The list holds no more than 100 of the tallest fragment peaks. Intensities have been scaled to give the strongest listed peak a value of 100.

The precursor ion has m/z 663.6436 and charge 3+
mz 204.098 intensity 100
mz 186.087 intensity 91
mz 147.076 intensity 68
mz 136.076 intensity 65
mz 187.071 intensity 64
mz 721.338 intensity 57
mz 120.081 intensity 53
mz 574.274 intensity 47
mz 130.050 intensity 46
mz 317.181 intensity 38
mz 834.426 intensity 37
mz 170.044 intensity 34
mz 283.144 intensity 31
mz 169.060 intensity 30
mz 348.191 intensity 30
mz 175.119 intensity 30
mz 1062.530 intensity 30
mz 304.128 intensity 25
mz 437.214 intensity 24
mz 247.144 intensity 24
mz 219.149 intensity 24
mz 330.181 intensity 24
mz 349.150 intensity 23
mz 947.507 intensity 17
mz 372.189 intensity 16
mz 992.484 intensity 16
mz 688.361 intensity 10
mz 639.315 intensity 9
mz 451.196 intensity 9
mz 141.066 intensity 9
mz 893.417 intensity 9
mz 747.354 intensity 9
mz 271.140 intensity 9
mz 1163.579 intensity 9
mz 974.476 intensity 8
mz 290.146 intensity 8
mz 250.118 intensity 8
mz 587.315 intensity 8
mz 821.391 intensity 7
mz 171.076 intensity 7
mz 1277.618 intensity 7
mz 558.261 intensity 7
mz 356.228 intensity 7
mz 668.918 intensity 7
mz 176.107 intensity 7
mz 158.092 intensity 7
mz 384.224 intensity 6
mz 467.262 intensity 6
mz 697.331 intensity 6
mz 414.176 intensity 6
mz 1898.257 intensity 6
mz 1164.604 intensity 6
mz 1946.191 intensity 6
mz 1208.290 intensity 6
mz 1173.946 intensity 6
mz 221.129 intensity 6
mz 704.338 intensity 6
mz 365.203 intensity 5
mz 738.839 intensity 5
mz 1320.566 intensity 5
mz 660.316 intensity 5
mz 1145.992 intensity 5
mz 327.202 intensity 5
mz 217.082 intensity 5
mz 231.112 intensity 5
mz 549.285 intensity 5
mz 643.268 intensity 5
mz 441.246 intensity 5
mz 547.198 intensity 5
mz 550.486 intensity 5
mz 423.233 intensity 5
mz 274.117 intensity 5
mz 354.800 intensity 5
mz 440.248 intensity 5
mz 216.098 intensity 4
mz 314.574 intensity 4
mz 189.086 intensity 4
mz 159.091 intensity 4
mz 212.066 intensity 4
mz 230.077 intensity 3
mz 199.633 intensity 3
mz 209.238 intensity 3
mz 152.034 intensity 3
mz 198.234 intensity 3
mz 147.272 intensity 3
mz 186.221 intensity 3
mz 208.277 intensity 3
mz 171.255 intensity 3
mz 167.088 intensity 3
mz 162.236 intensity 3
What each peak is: 175.119 is y1 +R; 290.146 is y2 +D; 437.214 is y3 +F; 574.274 is y4 +H; 721.338 is y5 +F; 834.426 is y6 +L; 947.507 is y7 +L; 1062.530 is y8 +D; 1163.579 is y9 +T; 1277.618 is y10 +N; 639.315 is y10++; 747.354 is y12++ +TD; 186.087 is b2 +AN; 349.150 is b3 +Y; 738.839 is y12-NH3++; 893.417 is y14-H2O++; 169.060 is b2-NH3; 158.092 is a2; 189.086 is TD-CO internal; 216.098 is NT internal; 217.082 is TD internal; 230.077 is DN internal; 120.081 is imm F; 136.076 is imm Y
Proposed sequence: ANYFTDNTDLLFHFDR [secure]
Molecular formula: C91H125N23O28; Theoretical neutral mass: 1987.9064 Da; Share of listed intensity explained: 41%; Cleavages seen: 13 of 15; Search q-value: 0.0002; Neutral mass: 1987.909 Da; Order taken from the database: A1-N2, T5-D6

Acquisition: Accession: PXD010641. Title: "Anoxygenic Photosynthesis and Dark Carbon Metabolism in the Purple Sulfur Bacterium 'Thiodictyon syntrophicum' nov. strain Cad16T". Sample origin: Candidatus Thiodictyon syntrophicum str. Cad16. Recorded for this sample: strain: Cad16T; genome: GCA_002813775.1; material: cells from in situ dialysis bag culture; medium: autotrophic Pfennig's medium II; setting: Lake Cadagno chemocline, in situ. Protein digestion was performed with trypsin. Tandem mass spectra were obtained on Q Exactive by means of HCD fragmentation.